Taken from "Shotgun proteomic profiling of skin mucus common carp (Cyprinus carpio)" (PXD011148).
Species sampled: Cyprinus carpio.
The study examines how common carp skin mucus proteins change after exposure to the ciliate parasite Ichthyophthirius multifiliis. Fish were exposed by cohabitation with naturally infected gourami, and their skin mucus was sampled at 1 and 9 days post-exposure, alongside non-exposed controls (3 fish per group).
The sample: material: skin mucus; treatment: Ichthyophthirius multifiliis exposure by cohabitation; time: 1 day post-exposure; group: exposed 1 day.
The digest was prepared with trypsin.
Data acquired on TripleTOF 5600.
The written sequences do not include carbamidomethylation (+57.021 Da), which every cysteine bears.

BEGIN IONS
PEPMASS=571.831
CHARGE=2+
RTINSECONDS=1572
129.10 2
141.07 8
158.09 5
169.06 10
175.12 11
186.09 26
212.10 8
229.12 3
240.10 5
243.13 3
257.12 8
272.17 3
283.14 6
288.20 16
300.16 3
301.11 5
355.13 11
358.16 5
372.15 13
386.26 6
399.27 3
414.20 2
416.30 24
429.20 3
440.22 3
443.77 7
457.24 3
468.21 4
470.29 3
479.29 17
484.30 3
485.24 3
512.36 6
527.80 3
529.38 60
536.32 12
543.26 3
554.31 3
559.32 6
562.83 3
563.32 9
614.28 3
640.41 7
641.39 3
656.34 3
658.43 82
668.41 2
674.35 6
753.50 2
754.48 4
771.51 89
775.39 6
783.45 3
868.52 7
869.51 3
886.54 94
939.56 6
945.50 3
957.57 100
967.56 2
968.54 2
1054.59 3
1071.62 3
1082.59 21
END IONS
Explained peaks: 175.12 = y1 | 288.20 = y2 | 416.30 = y3 | 529.38 = y4 | 658.43 = y5 | 771.51 = y6 | 386.26 = y6^2+ | 886.54 = y7 | 443.77 = y7^2+ | 957.57 = y8 | 479.29 = y8^2+ | 1071.62 = y9 | 536.32 = y9^2+ | 186.09 = b2 | 257.12 = b3 | 372.15 = b4 | 485.24 = b5 | 614.28 = b6 | 968.54 = b9 | 399.27 = y3-NH3 | 512.36 = y4-NH3 | 640.41 = y5-H2O | 641.39 = y5-NH3 | 753.50 = y6-H2O | 754.48 = y6-NH3 | 869.51 = y7-NH3 | 939.56 = y8-H2O | 470.29 = y8-H2O^2+ | 1054.59 = y9-NH3 | 527.80 = y9-NH3^2+ | 169.06 = b2-NH3 | 240.10 = b3-NH3 | 355.13 = b4-NH3 | 468.21 = b5-NH3 | 158.09 = a2 | 457.24 = a5 | 562.83 = parent-H2O^2+ | 563.32 = parent-NH3^2+ | 243.13 = int(LE) | 301.11 = int(NAD) | 358.16 = int(DLE) | 414.20 = int(NADL) | 429.20 = int(ADLE)
Best hit: ANADLELKIR
Posterior probability: 0.99
Monoisotopic mass: 1141.6455 Da
Share of listed intensity explained: 87%
Measured neutral mass: 1141.647 Da
Order not fixed by the main ion series: none